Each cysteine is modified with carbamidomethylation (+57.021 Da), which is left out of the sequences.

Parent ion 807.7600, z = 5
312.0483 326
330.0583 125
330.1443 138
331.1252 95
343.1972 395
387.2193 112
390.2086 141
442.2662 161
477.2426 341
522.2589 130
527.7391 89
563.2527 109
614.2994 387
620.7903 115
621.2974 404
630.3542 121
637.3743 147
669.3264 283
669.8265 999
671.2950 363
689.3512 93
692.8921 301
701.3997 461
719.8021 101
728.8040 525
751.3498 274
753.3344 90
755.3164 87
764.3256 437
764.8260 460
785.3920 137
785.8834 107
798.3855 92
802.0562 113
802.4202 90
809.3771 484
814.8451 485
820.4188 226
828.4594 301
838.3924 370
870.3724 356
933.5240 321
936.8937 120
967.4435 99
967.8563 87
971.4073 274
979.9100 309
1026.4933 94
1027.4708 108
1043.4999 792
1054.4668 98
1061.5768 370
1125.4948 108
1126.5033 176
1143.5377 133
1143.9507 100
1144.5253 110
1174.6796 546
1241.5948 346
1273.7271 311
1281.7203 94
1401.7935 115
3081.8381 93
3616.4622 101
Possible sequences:
1. SSVLKDPDSNPYSLLDNTESDQTADTDASESHHSTNR at M+1	possible, 55%
2. SSVLKDPDSNPYSLLDN[Deamidated]TESDQTADTDASESHHSTNR	unlikely, 30%
From protein: RNA-binding protein FXR1 (FXR1, P51114) | Location: 466-502 | Taxon: Homo sapiens | Precursor neutral mass: 4033.764 Da (M+1 peak)
Marked peaks (best match):
- y3, 390.2086
- y4, 477.2426
- y5, 614.2994
- y6, 751.3498
- y7, 838.3924
- y8, 967.4435
- y9, 1054.4668
- y9++, 527.7391
- y10, 1125.4948
- y10++, 563.2527
- y12++, 671.2950
- y13++, 728.8040
- y14++, 764.3256
- y15++, 814.8451
- y18++, 979.9100
- b4, 387.2193
- b6, 630.3542
- b10, 1043.4999
- b10++, 522.2589
- y13-H2O++, 719.8021
- y14-H2O++, 755.3164
- y16-NH3++, 870.3724
- y18-NH3++, 971.4073
- b10-NH3, 1026.4933
- DNT internal, 331.1252
- PYSLLD internal, 689.3512
- y14++ M+1, 764.8260
- y10 M+1, 1126.5033

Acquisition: The sample is from Homo sapiens. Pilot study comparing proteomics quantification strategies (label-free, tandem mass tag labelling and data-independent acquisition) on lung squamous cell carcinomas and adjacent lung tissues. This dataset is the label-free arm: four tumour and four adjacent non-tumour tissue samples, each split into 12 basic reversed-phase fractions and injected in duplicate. Experimental condition: material: lung tissue; clinical group: lung squamous cell carcinoma tumor; method: label-free LC-MS/MS, Q Exactive, basic reversed-phase fractionation; fraction: bRPLC fraction 05. Fragmentation = HCD.